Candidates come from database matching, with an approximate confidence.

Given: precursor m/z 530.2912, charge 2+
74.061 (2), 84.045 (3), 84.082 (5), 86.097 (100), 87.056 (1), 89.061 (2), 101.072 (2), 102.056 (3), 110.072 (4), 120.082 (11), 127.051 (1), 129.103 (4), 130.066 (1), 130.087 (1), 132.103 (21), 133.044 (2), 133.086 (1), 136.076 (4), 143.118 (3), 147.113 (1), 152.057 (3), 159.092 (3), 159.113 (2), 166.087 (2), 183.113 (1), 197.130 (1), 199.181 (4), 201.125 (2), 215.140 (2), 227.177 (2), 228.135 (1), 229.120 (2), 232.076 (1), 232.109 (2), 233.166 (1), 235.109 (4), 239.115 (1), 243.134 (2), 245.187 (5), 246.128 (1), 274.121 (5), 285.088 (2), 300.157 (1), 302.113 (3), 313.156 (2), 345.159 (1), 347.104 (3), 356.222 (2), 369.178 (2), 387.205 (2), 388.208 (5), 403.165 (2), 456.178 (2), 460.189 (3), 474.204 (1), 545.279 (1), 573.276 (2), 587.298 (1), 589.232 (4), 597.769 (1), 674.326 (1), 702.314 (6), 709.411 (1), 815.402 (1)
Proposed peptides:
#1 LDAC[+57.0215]LELLI: very high, 99%
Molecular formula: C47H82N10O15S
Intensity explained: 63%
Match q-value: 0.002
Source protein: Coatomer subunit beta' (Copb2, O55029)
Position in protein: 738-746
Protein's organism: Mus musculus
Measured neutral mass: 1058.568 Da
Peaks accounted for:
74.061 2 unassigned
84.045 3 imm(E-H2O)
84.082 5 unassigned
86.097 100 imm(L/I)
87.056 1 unassigned
89.061 2 unassigned
101.072 2 unassigned
102.056 3 imm(E)
110.072 4 unassigned
120.082 11 unassigned
127.051 1 unassigned
129.103 4 unassigned
130.066 1 unassigned
130.087 1 unassigned
132.103 21 y1
133.044 2 imm(C(cam))
133.086 1 unassigned
136.076 4 unassigned
143.118 3 unassigned
147.113 1 unassigned
152.057 3 unassigned
159.092 3 unassigned
159.113 2 unassigned
166.087 2 unassigned
183.113 1 unassigned
197.130 1 unassigned
199.181 4 unassigned
201.125 2 a2
215.140 2 internal LE-CO
227.177 2 y2-H2O
228.135 1 unassigned
229.120 2 b2
232.076 1 internal AC[+57.0215]
232.109 2 unassigned
233.166 1 unassigned
235.109 4 unassigned
239.115 1 unassigned
243.134 2 internal LE
245.187 5 y2
246.128 1 unassigned
274.121 5 unassigned
285.088 2 unassigned
300.157 1 b3
302.113 3 unassigned
313.156 2 unassigned
345.159 1 internal AC[+57.0215]L
347.104 3 internal DAC[+57.0215]
356.222 2 internal LEL
369.178 2 unassigned
387.205 2 unassigned
388.208 5 unassigned
403.165 2 internal C[+57.0215]LE
456.178 2 unassigned
460.189 3 b4
474.204 1 internal AC[+57.0215]LE
545.279 1 a5
573.276 2 b5
587.298 1 unassigned
589.232 4 unassigned
597.769 1 unassigned
674.326 1 a6
702.314 6 b6
709.411 1 unassigned
815.402 1 b7

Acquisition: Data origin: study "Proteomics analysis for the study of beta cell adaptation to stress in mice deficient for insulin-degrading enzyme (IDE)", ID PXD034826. Sample origin: Mus musculus. Digestion of the proteins employed trypsin. The mass spectrometer used for acquisition was timsTOF. Fragments with a clear isotope pattern were recalculated as singly charged ions.